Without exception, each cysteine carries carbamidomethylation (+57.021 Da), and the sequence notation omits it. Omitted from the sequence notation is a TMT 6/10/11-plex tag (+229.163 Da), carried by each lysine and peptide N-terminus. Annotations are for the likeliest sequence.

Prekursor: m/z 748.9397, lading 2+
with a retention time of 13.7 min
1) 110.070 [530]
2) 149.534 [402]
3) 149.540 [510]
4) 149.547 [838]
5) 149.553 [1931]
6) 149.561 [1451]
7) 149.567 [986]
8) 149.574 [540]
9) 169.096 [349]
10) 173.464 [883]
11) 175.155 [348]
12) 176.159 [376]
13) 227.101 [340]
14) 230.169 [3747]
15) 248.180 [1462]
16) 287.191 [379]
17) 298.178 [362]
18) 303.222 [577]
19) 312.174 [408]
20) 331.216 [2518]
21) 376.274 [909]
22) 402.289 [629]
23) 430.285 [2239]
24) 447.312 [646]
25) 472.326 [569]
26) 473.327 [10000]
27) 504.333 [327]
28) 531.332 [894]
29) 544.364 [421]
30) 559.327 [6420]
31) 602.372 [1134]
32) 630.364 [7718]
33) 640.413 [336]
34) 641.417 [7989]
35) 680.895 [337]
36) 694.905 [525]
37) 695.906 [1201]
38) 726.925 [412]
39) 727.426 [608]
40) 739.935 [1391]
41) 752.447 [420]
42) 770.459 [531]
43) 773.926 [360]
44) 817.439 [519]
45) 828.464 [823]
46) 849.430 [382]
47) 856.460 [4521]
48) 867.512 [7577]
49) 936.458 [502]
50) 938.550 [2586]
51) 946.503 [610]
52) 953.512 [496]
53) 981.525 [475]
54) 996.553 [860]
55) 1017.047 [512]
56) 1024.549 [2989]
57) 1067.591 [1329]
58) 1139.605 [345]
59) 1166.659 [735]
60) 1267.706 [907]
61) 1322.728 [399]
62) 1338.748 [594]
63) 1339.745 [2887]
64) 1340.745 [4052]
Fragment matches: 376.274 is y1 +K, 473.327 is y2 +P, 544.364 is y3 +A, 641.417 is y4 +P, 770.459 is y5 +E, 867.512 is y6 +P, 938.550 is y7 +A, 1067.591 is y8 +E, 1166.659 is y9 +V, 331.216 is b1 +T, 430.285 is b2 +V, 559.327 is b3 +E, 630.364 is b4 +A, 856.460 is b6 +PE, 953.512 is b7 +P, 1024.549 is b8 +A, 752.447 is y5-18, 303.222 is a1, 402.289 is a2, 531.332 is a3, 602.372 is a4, 828.464 is a6, 996.553 is a8, 739.935 is precursor-18(2+), 169.096 is internal AP, 227.101 is internal PE, 230.169 is tag ion
Interpretation: TVEAPEPAPK [0.99]
Modifications: only the fixed ones | Formula: C62[13C]8H115N13[15N]2O20 | Intensity explained: 71% | Backbone bonds with an ion: 9 of 9 | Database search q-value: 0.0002 | From protein: Uncharacterized protein (CTHT_0052820, G0SDS5) | Location: 5121-5130 | Measured neutral mass: 1495.865 Da

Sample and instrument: The analysed material came from Thermochaetoides thermophila. Sample details: strain: CGMCC 3.17990; material: mycelium; medium: CCM medium; time: 3 days growth; temperature: 30, 50 and 55 °C mixed in one TMT set; fraction: 10. The enzyme used for digestion was trypsin. Spectra were recorded on Q Exactive Plus using HCD fragmentation.